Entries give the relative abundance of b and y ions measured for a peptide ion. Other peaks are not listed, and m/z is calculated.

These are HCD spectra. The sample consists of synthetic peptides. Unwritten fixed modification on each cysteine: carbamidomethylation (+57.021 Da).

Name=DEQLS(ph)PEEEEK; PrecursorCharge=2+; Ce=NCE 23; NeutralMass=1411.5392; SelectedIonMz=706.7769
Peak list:
	927.334 (100) = y_7
	373.135 (81) = b_3
	760.336 (70) = y_6
	584.742 (65) = y_9++
	1040.418 (54) = y_8
	245.077 (31) = b_2
	486.219 (29) = b_4
	405.198 (17) = y_3
	276.155 (12) = y_2
	534.241 (10) = y_4
	147.113 (8) = y_1
	1168.477 (7) = y_9
	1008.356 (3) = b_8
	1266.441 (3) = b_10

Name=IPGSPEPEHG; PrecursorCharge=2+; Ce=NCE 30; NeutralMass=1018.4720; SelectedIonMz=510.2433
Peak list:
	453.701 (100) = y_9++
	665.289 (20) = y_6
	809.342 (16) = y_8
	439.194 (15) = y_4
	906.395 (10) = y_9
	213.098 (7) = y_2
	211.144 (5) = b_2
	355.198 (5) = b_4
	752.321 (5) = y_7
	333.148 (4) = y_6++
	268.166 (2) = b_3
	376.664 (2) = y_7++
	472.727 (2) = b_9++
	807.388 (2) = b_8
	568.236 (1) = y_5

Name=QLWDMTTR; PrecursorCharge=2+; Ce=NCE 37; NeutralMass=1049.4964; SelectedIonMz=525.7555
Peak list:
	809.361 (100) = y_6
	508.255 (84) = y_4
	623.282 (78) = y_5
	175.119 (32) = y_1
	377.214 (23) = y_3
	276.167 (12) = y_2
	922.445 (10) = y_7
	242.150 (5) = b_2

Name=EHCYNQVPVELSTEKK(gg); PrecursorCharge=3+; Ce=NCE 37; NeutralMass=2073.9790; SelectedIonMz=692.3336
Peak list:
	832.304 (100) = b_6
	389.251 (88) = y_2
	706.373 (62) = y_5
	1144.621 (61) = y_9
	704.246 (54) = b_5
	267.109 (49) = b_2
	427.139 (49) = b_3
	948.500 (42) = y_7
	619.341 (39) = y_4
	931.373 (38) = b_7
	819.457 (36) = y_6
	261.156 (33) = y_1
	518.293 (31) = y_3
	352.626 (29) = b_5++
	590.203 (21) = b_4
	1047.568 (19) = y_8
	416.656 (11) = b_6++

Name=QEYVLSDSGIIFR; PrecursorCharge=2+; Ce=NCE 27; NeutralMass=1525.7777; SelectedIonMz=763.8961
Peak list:
	1007.552 (100) = y_9
	894.468 (93) = y_8
	1269.684 (41) = y_11
	1106.620 (32) = y_10
	421.172 (31) = b_3
	258.108 (27) = b_2
	807.436 (25) = y_7
	692.409 (24) = y_6
	520.240 (15) = b_4
	435.271 (10) = y_3
	322.187 (7) = y_2
	605.377 (6) = y_5
	175.119 (5) = y_1
	633.324 (4) = b_5
	1398.726 (3) = y_12
	504.280 (2) = y_9++
	548.355 (2) = y_4

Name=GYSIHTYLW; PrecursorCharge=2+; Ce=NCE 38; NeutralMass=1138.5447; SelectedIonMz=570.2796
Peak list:
	205.097 (100) = y_1
	659.315 (32) = b_6
	558.267 (23) = b_5
	822.378 (18) = b_7
	318.181 (15) = y_2
	308.124 (13) = b_3
	221.092 (12) = b_2
	719.351 (5) = y_5
	935.462 (5) = b_8
	330.161 (2) = b_6++
	919.467 (2) = y_7
	360.179 (1) = y_5++

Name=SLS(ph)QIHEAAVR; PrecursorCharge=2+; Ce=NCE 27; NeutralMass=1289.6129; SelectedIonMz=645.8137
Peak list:
	682.363 (100) = y_6
	175.119 (96) = y_1
	545.756 (48) = y_9++
	795.447 (44) = y_7
	923.506 (42) = y_8
	462.257 (39) = y_8++
	545.304 (38) = y_5
	416.262 (24) = y_4
	201.123 (19) = b_2
	345.224 (12) = y_3

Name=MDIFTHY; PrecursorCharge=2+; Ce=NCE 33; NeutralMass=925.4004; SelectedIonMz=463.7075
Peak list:
	319.140 (100) = y_2
	247.075 (39) = b_2
	567.256 (36) = y_4
	420.188 (32) = y_3
	795.367 (29) = y_6
	680.340 (21) = y_5
	182.081 (15) = y_1
	360.159 (3) = b_3

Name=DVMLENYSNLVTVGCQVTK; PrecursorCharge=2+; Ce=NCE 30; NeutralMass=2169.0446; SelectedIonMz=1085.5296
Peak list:
	692.340 (100) = y_6
	892.456 (74) = y_8
	346.143 (46) = b_3
	215.103 (39) = b_2
	991.524 (35) = y_9
	791.408 (26) = y_7
	1305.683 (26) = y_12
	865.376 (16) = b_7
	1104.608 (15) = y_10
	459.227 (14) = b_4
	248.160 (13) = y_2
	588.270 (12) = b_5
	635.318 (11) = y_5
	1218.651 (11) = y_11
	1468.746 (11) = y_13
	1179.535 (10) = b_10
	1582.789 (10) = y_14
	347.229 (8) = y_3
	475.287 (8) = y_4
	702.313 (6) = b_6
	147.113 (5) = y_1
	952.408 (2) = b_8
	1711.832 (2) = y_15

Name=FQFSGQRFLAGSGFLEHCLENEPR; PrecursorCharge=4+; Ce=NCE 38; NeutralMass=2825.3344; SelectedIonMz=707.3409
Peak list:
	272.172 (100) = y_2
	917.415 (59) = y_7
	276.134 (40) = b_2
	757.384 (32) = y_6
	1054.474 (30) = y_8
	527.740 (22) = y_8++
	175.119 (20) = y_1
	644.300 (20) = y_5
	515.257 (19) = y_4
	1183.516 (18) = y_9
	851.416 (8) = b_7
	1296.600 (6) = y_10
	858.394 (5) = y_15++
	401.214 (4) = y_3
	851.076 (4) = y_22+++
	592.262 (3) = y_9++
	648.804 (3) = y_10++
	722.338 (3) = y_11++
	802.054 (3) = y_21+++
	822.875 (3) = y_14++
	423.203 (2) = b_3
	794.365 (2) = y_13++
	352.163 (1) = y_8+++
	510.235 (1) = b_4
	750.849 (1) = y_12++
	955.471 (1) = b_17++
	1066.521 (1) = y_18++
	1202.577 (1) = y_21++
	1443.669 (1) = y_11

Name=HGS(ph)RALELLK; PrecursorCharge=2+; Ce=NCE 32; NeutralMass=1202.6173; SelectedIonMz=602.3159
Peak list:
	416.179 (100) = b_7++
	147.113 (96) = y_1
	472.721 (86) = b_8++
	260.197 (75) = y_2
	944.435 (39) = b_8
	373.281 (38) = y_3
	831.351 (37) = b_7
	195.088 (22) = b_2
	529.263 (15) = b_9++
	1057.519 (13) = b_9
	702.308 (9) = b_6
	351.658 (8) = b_6++
	502.324 (8) = y_4
	615.408 (7) = y_5
	842.546 (6) = y_7
	686.445 (5) = y_6
	295.116 (4) = b_5++